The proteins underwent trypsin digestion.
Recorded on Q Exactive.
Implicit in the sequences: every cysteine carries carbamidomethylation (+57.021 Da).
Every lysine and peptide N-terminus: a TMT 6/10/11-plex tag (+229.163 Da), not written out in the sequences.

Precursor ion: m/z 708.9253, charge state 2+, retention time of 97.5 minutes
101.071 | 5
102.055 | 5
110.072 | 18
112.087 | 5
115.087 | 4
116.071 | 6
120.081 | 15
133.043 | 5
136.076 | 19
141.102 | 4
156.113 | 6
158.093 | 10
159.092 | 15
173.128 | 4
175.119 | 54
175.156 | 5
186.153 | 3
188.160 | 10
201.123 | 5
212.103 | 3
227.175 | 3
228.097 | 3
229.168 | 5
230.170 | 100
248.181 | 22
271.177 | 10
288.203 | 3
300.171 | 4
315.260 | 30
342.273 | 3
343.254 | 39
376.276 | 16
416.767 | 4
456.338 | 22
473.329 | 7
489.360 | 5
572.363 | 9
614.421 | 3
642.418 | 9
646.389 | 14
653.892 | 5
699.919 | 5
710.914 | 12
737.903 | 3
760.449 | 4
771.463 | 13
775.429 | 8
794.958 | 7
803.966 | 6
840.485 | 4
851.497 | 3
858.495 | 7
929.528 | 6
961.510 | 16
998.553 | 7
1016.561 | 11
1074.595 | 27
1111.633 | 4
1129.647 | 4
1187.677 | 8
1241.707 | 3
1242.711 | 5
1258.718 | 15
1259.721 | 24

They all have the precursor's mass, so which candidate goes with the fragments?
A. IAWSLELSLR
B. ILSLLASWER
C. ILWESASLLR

The peptide is ILWESASLLR (C). A count of matched b and y ions gives 7 for A, 6 for B and 14 for C.

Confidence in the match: 99%
Fragment matches:
230.17,tag ion
175.12,y1
343.25,b1
315.26,a1
1074.60,y9
456.34,b2
961.51,y8
159.09,imm(W)
646.39,y6
771.46,b4
1016.56,b7
271.18,y2-17
158.09,y1-17
642.42,b3
775.43,y7
858.50,b5
998.55,b7-18
929.53,b6
699.92,parent-18^2
201.12,internal-SL
112.09,imm(R-17)
102.06,imm(E)
1111.63,b8-18
300.17,internal-LW
173.13,internal-SL-28
1129.65,b8
840.49,b5-18
614.42,a3
288.20,y2
227.18,internal-LL